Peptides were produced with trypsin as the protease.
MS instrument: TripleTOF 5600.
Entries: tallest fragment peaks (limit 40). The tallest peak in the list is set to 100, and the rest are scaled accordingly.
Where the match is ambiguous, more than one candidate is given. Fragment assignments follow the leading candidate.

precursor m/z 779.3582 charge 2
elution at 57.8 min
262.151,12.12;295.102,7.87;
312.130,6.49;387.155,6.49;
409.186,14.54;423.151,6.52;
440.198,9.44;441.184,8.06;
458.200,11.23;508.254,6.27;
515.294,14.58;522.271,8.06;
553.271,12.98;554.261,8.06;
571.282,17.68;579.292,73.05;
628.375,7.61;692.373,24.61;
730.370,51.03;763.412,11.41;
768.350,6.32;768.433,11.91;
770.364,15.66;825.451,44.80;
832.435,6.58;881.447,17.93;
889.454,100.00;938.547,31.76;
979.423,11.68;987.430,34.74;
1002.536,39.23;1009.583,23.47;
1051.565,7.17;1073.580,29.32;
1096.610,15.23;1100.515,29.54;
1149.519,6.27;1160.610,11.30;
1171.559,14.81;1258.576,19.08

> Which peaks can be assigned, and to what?
* 262.151 = y(2)
* 409.186 = y(3)
* 522.271 = y(4)
* 579.292 = y(5)
* 692.373 = y(6)
* 763.412 = y(7)
* 987.430 = y(9)
* 1100.515 = y(10)
* 1171.559 = y(11)
* 1258.576 = y(12)
* 458.200 = b(6)
* 571.282 = b(7)
* 979.423 = b(11)
* 1149.519 = b(13)
* 515.294 = y(5)-CH4SO
* 628.375 = y(6)-CH4SO
* 832.435 = y(8)-H3PO4
* 889.454 = y(9)-H3PO4
* 1002.536 = y(10)-H3PO4
* 1073.580 = y(11)-H3PO4
* 1160.610 = y(12)-H3PO4
* 553.271 = b(7)-H2O
* 554.261 = b(7)-NH3
* 768.350 = b(10)-H3PO4
* 881.447 = b(11)-H3PO4
* 1051.565 = b(13)-H3PO4
* 730.370 = parent-H3PO4 2+
* 770.364 = parent-H2O 2+

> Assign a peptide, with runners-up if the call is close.
1. GGGQSALGS[+79.9663]ALGLM[+15.9949]SR - 0.99